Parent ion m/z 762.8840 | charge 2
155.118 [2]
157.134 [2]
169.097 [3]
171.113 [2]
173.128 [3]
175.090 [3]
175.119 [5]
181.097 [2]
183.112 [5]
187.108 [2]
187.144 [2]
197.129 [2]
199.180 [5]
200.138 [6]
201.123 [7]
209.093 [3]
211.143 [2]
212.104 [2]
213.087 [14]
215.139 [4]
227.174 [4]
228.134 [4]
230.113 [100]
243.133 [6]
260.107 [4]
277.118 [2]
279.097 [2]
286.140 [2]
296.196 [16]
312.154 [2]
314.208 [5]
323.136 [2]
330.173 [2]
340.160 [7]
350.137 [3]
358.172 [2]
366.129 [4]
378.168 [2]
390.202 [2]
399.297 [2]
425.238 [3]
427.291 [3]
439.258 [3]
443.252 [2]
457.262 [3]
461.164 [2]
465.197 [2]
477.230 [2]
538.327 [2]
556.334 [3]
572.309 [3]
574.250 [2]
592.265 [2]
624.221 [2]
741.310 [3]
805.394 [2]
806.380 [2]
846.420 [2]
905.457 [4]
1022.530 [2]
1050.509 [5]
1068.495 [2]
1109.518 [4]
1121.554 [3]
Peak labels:
- a2, 173.128
- b2-H2O, 183.112
- internal TI-CO, 187.144
- internal TI-H2O, 197.129
- internal II-CO, 199.180
- internal VQ-CO, 200.138
- b2, 201.123
- y2-H2O, 212.104
- y2-NH3, 213.087
- internal TI, 215.139
- internal II, 227.174
- internal VQ, 228.134
- y2, 230.113
- internal IE, 243.133
- internal EF, 277.118
- internal DY, 279.097
- b3-H2O, 296.196
- b3, 314.208
- y3-H2O, 340.160
- internal FSD, 350.137
- y3, 358.172
- internal SDY, 366.129
- internal DYV, 378.168
- internal IEF, 390.202
- a4, 399.297
- b4, 427.291
- internal TIIE, 457.262
- internal SDYV, 465.197
- b5-H2O, 538.327
- b5, 556.334
- b8, 905.457
- b9-H2O, 1050.509
Sequence: VTIIEFSDYVQPN
Confidence in the match: 0.99
Next best: none close
Modifications: none | Molecular formula: C70H105N15O23 | Monoisotopic mass: 1523.7508 Da | Share of listed intensity explained: 75% | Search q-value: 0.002 | Protein match: Lipoprotein (Rmet_4988, Q1LDC6) | Residues: 60-72 | Protein's organism: Cupriavidus metallidurans | Specificity: one end was not made by the enzyme | Order taken from the database: V1-T2, F6-D8, Y9-V10, P12-N13

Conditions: The sample material stems from Cupriavidus metallidurans CH34. Sample details: medium: Tris-buffered mineral salt medium with sodium gluconate. The digest was prepared with trypsin. MS2 spectra: HCD, acquired on Orbitrap Exploris 480.